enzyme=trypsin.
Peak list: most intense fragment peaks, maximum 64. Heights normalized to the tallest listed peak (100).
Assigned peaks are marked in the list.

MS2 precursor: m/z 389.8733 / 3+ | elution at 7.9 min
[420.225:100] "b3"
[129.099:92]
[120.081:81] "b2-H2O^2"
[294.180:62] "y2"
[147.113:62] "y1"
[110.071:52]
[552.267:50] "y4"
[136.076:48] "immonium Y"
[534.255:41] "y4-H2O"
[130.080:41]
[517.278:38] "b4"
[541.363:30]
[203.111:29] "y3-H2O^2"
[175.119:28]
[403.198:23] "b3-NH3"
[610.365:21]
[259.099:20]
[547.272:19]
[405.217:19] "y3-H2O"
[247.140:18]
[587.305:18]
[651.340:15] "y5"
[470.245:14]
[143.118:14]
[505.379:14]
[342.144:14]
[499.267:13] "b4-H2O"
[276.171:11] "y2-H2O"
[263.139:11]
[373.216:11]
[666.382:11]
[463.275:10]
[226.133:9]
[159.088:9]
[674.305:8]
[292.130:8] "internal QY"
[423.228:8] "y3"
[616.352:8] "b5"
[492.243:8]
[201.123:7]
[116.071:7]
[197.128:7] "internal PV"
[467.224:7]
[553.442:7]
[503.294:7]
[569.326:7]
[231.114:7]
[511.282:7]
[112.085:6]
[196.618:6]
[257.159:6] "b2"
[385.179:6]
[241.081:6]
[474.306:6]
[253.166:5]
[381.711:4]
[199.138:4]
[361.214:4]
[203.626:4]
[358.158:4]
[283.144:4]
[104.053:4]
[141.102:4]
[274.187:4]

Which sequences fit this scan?
KQYPVEEFK
Confidence: 0.99
Other possibilities: none

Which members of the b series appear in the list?
b2, b3, b4 and b5.